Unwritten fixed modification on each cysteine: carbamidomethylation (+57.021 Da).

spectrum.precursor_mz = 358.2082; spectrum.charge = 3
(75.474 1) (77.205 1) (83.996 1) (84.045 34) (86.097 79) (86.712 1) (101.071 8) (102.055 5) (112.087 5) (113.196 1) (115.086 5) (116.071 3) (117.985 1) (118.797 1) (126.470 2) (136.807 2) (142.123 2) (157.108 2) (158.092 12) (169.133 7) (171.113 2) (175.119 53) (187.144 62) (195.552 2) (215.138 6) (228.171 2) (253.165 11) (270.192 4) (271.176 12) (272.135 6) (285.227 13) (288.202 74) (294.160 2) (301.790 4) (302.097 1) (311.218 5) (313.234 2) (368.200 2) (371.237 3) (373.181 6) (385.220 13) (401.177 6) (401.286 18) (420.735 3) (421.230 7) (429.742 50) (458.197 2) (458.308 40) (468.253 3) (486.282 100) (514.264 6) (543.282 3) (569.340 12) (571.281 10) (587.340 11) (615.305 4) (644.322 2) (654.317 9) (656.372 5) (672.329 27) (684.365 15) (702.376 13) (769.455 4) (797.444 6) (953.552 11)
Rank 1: TLRDEGLLR, 0.99
Formula: C45H81N15O15
Backbone bonds with an ion: 7 of 8
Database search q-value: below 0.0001
Protein: Methylthioribose-1-phosphate isomerase (MRI1, A0A8S9A081)
Residues: 193-201
Stretches of unproven order: D4-E5
Assignments: y1+ +R = 175.12, y2+ +L = 288.20, y3+ +L = 401.29, y4+ +G = 458.31, y6+ +DE = 702.38, y7++ +R = 429.74, y8++ +L = 486.28, b2+ +TL = 215.14, b3+ +R = 371.24, b5+ +DE = 615.31, b6+ +G = 672.33, y1-H2O+ = 157.11, y1-NH3+ = 158.09, y2-H2O+ = 270.19, y2-NH3+ = 271.18, y5-H2O+ = 569.34, y6-H2O+ = 684.37, y7-H2O++ = 420.74, y7-NH3++ = 421.23, y8-H2O+ = 953.55, b4-H2O+ = 468.25, b6-H2O+ = 654.32, a2+ = 187.14, int. GL = 171.11, int. RD = 272.14, int. DEG = 302.10, int. LRD = 385.22, int. RDE = 401.18, int. RDEG = 458.20, int. LRDE = 514.26, immonium E-H2O = 84.05, immonium L/I = 86.10, immonium E = 102.06, immonium R-NH3 = 112.09

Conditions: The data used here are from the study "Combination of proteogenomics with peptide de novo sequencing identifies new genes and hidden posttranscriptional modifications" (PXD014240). The sample derives from Sordaria macrospora. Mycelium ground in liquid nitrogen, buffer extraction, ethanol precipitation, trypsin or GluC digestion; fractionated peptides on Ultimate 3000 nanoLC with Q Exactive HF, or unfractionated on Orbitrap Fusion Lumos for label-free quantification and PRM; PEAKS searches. Recorded for this sample: strain: R19027 (wild type); genotype: wild type; genome: PRJNA391581; material: mycelium; time: 7 days; medium: BMM liquid medium; method: trypsin digestion, pH 8. Digestion enzyme: trypsin.